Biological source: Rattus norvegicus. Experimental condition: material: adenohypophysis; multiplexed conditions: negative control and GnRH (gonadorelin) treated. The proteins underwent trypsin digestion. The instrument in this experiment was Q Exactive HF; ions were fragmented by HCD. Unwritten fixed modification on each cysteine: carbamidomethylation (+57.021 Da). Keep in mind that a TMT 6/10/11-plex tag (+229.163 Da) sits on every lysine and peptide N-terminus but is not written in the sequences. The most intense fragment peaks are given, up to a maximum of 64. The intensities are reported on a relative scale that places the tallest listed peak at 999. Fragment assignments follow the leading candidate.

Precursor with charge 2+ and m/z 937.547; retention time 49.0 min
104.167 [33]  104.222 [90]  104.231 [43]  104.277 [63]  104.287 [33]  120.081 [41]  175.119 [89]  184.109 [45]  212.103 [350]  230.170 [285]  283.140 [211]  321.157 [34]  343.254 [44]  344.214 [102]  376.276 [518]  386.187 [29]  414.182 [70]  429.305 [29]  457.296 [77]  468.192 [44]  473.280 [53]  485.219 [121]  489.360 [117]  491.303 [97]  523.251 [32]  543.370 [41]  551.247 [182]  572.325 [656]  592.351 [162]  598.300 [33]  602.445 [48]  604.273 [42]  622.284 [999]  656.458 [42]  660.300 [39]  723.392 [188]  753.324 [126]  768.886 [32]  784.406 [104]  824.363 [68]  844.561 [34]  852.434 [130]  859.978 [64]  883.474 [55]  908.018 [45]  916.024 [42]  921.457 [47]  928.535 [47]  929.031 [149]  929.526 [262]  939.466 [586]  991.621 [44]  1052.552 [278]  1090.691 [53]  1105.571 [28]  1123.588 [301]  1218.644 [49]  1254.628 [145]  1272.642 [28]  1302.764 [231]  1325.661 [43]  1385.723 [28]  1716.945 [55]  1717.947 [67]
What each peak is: y1 +K at 376.276 | y2 +I at 489.360 | y3 +I at 602.445 | y6 +FNQ at 991.621 | y7 +V at 1090.691 | y9 +PD at 1302.764 | b1 +N at 344.214 | b2 +L at 457.296 | b3 +D at 572.325 | b5 +PD at 784.406 | b6 +V at 883.474 | b9 +FNQ at 1272.642 | b10 +I at 1385.723 | b9-H2O at 1254.628 | a2 at 429.305 | prec-H2O++ at 928.535 | prec-NH3++ at 929.031 | imm. F at 120.081 | whole tag at 230.170 | prec-NH3++ iso1 at 929.526
First choice: NLDPDVFNQIIK, very high
Modifications: only the fixed ones
Bond coverage: 8 of 11
Observed mass: 1873.079 Da